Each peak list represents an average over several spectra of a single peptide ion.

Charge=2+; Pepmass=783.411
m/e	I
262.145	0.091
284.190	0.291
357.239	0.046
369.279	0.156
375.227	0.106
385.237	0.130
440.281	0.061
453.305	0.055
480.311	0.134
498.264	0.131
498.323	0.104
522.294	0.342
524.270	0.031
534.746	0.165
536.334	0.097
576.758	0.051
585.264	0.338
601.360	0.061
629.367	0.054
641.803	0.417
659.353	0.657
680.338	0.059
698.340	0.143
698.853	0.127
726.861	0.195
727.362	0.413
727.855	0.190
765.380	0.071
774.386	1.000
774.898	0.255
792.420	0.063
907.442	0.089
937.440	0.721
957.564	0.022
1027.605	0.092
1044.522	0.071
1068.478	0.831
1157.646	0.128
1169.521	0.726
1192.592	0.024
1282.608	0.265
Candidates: {"LGLLTMYDHFLSR": "almost certain"}
Elemental formula: C72H112N18O19S; Theoretical neutral mass: 1564.8072 Da
Marked peaks:
ion	m/z
y2	262.145
b3	284.190
y3	375.227
internal GLLT	385.237
b5-H2O	480.311
b5	498.323
y4	522.294
y8^2+	534.746
y9-NH3^2+	576.758
y9^2+	585.264
a6	601.360
b6	629.367
y10^2+	641.803
y5	659.353
y11^2+	698.340
y11^2+ 13C	698.853
y12^2+	726.861
y6	774.386
precursor-NH3^2+	774.898
b7	792.420
b8	907.442
y7	937.440
b9	1044.522
y8	1068.478
y9	1169.521
y10	1282.608

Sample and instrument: Sample source (organism): Zea mays. Peptide fragmentation: CID.